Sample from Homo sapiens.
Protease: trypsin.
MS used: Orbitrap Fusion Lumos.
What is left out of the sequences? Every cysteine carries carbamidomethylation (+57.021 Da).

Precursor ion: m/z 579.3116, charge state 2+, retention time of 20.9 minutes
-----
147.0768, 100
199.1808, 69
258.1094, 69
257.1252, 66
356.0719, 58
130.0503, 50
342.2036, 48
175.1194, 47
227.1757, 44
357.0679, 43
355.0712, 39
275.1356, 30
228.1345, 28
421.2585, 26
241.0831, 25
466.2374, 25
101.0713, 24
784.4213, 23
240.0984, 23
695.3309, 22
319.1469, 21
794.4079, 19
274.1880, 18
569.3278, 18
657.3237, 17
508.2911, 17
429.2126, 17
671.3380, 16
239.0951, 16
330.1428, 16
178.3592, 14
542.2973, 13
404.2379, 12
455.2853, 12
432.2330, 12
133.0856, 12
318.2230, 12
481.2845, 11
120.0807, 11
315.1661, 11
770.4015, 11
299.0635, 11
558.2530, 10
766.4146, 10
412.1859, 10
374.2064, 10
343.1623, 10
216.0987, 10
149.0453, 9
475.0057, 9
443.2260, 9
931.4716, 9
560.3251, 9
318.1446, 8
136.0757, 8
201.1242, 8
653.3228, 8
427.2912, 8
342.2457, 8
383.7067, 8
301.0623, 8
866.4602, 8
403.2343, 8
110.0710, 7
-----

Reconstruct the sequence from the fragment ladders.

With m/z 579.3116 and charge 2+, the precursor has a neutral mass of 1156.609 Da.

y series read C-terminus first; origin at water plus a proton (19.018):
y1 147.0768: +128.0590 = Q
y2 275.1356: +128.0588 = Q
y3 374.2064: +99.0708 = V
Beyond the last y ion, up to the whole peptide (MH+): 783.41 = an unresolved gap

For the b series, read from the N-terminus and start from a proton (1.007):
b2 227.1757: +226.1684 = maybe L/I + L/I
b3 342.2036: +115.0279 = D
b4 455.2853: +113.0817 = L/I
b5 569.3278: +114.0425 = N
b7 784.4213: +215.0935 = a gap that may be N + T, or Q + S (this step gives no order)
What is left from the last b ion to MH+ less water: 355.18 = an unresolved gap

Putting the steps together: (226.1684 Da)DLN(215.0935 Da)VQQ. This is not a full sequence. Leu and Ile weigh the same, so both are written L.

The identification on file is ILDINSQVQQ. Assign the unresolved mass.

226.1684: IL, 226.168 by calculation
215.0935: SQ, 215.091 by calculation
Total: 1156.609 Da calculated, 1156.609 Da from the precursor.

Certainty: secure, 99%
Ions assigned: 101.0713 [imm(Q)] | 130.0503 [y1-NH3] | 147.0768 [y1] | 199.1808 [a2] | 227.1757 [b2] | 257.1252 [y2-H2O] | 258.1094 [y2-NH3] | 275.1356 [y2] | 315.1661 [int(INS)] | 330.1428 [int(NSQ)] | 342.2036 [b3] | 343.1623 [int(DIN)] | 374.2064 [y3] | 427.2912 [a4] | 429.2126 [int(NSQV)] | 443.2260 [int(INSQ)] | 455.2853 [b4] | 569.3278 [b5] | 766.4146 [b7-H2O] | 784.4213 [b7] | 866.4602 [b8-NH3]